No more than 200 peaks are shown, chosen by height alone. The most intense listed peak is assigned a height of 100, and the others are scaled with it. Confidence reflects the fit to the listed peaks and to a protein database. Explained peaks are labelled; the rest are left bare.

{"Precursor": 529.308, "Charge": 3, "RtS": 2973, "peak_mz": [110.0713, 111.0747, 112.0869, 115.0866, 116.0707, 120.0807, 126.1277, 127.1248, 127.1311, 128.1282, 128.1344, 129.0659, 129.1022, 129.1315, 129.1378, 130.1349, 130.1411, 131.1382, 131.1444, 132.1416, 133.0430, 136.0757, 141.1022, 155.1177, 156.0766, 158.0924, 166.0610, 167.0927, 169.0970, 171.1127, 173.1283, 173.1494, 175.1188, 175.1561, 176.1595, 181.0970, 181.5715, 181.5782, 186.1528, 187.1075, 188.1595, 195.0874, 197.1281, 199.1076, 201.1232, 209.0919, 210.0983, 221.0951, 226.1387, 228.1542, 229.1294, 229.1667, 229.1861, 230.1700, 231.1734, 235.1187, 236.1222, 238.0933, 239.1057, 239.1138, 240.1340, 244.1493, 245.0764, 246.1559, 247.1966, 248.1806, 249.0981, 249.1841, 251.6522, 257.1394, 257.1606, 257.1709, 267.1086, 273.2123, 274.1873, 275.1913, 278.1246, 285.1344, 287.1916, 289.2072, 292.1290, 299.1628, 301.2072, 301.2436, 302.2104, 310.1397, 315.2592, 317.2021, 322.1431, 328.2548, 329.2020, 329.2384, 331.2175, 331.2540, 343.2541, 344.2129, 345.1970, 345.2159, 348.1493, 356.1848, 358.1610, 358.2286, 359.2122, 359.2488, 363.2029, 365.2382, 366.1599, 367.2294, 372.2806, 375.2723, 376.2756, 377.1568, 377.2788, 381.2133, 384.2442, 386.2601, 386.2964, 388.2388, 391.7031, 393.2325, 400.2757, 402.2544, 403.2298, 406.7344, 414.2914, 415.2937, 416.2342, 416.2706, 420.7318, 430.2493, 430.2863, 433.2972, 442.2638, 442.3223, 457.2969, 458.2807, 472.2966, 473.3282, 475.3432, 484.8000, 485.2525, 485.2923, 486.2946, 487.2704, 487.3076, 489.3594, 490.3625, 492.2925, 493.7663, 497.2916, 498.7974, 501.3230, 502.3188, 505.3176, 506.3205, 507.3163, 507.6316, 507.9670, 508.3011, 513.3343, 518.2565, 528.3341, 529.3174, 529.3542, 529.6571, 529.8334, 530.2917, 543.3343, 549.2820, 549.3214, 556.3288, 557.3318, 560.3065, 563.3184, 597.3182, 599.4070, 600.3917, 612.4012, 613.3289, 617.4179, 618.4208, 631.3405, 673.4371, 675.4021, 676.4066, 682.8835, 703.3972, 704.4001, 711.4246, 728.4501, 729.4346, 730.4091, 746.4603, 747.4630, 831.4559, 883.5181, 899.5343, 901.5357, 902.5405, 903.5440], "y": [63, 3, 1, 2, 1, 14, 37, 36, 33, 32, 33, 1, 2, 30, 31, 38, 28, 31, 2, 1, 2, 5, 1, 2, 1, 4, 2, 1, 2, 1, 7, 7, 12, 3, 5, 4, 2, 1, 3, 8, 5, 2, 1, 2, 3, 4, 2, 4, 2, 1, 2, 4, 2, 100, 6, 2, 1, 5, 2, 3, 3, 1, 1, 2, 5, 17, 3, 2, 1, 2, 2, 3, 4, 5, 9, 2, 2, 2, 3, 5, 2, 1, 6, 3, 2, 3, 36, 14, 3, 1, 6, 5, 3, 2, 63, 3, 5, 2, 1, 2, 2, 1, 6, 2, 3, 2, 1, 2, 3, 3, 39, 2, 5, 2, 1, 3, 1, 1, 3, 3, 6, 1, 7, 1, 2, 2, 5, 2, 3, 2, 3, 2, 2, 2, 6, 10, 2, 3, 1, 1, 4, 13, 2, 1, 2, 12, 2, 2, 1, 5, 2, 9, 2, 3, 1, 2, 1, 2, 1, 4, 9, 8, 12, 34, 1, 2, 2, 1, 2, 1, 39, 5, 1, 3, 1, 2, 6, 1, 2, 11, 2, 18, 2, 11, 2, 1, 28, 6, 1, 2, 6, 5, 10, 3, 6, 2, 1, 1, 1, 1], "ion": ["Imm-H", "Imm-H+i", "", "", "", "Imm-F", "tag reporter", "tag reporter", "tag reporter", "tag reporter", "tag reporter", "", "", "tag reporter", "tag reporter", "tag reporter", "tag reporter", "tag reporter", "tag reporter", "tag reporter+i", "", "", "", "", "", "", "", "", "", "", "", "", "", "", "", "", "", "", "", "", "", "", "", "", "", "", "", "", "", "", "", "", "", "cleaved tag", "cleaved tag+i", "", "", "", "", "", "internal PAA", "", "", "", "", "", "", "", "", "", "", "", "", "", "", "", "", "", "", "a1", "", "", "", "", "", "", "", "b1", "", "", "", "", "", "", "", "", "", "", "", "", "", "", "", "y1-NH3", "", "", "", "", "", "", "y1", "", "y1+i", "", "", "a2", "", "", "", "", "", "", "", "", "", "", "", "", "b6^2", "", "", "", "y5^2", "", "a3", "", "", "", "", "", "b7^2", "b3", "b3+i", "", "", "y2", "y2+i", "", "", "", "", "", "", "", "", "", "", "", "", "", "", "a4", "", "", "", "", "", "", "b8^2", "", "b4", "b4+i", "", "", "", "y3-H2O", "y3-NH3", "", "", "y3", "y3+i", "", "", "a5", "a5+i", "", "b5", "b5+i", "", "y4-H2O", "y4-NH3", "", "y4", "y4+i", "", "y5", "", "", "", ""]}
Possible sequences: {"[+229.1629]-SPAAFHEQIK[+229.1629]": "99%"}
PTMs: a TMT 6/10/11-plex tag on the N-terminus and a TMT 6/10/11-plex tag on K10
Elemental formula: C67[13C]8H118N16[15N]2O19
Calculated mass: 1584.9030 Da
Intensity explained: 57%
Bonds covered: 8 of 9
Protein: Myocardin-related transcription factor B (Mrtfb, P59759)
Protein positions: 66-75
Organism: Mus musculus

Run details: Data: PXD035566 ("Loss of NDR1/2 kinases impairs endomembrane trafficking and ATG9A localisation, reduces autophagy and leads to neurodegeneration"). Taxonomy: Mus musculus. The study asks how loss of the kinases NDR1 and NDR2 in neurons affects brain proteostasis, endocytosis and autophagy. Hippocampi from five neuron-specific Ndr1/2 double knockout mice and five control littermates at postnatal day 20 were TMT 10-plex labelled and analysed for total proteome and phosphoproteome. Only two runs are deposited: one high-pH fraction of the total proteome acquired with two fragmentation methods. Sample details: strain: C57BL/6J background; material: hippocampus; time: postnatal day 20; extract: total proteome (phospho-enrichment flow-through), high-pH reversed-phase fraction; tmt mix: 5 control and 5 Ndr1/2 double knockout hippocampi; fraction: high-pH fraction 4. Proteolytic enzyme: trypsin. MS/MS on Orbitrap Eclipse, fragmentation by HCD.